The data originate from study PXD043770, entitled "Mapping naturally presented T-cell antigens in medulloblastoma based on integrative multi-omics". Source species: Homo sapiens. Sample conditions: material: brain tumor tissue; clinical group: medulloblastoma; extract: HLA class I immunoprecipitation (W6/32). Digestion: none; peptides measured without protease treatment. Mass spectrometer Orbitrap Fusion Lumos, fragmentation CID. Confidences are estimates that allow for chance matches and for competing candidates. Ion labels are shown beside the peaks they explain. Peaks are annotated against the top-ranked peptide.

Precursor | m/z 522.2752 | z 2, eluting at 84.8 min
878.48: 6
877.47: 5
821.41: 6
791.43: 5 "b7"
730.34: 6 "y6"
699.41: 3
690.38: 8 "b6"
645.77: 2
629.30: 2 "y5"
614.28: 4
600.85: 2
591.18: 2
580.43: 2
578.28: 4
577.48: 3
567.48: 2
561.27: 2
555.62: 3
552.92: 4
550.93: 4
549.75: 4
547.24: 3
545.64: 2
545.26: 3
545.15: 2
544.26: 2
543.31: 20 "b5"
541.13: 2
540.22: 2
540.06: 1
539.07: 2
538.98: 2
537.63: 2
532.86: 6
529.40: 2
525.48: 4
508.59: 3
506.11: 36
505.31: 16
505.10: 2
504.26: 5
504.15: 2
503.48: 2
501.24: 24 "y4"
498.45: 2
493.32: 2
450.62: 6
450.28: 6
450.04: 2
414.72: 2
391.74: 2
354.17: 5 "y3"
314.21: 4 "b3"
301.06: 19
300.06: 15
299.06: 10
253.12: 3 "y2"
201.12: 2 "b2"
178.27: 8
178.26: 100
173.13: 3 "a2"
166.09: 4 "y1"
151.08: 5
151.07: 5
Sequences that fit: {"SLITQFTSF": "very high"}
Theoretical neutral mass: 1042.5335 Da
Precursor mass error: +2.2 ppm
Intensity explained: 21%
Bond coverage: 7 of 8
Observed mass: 1042.536 Da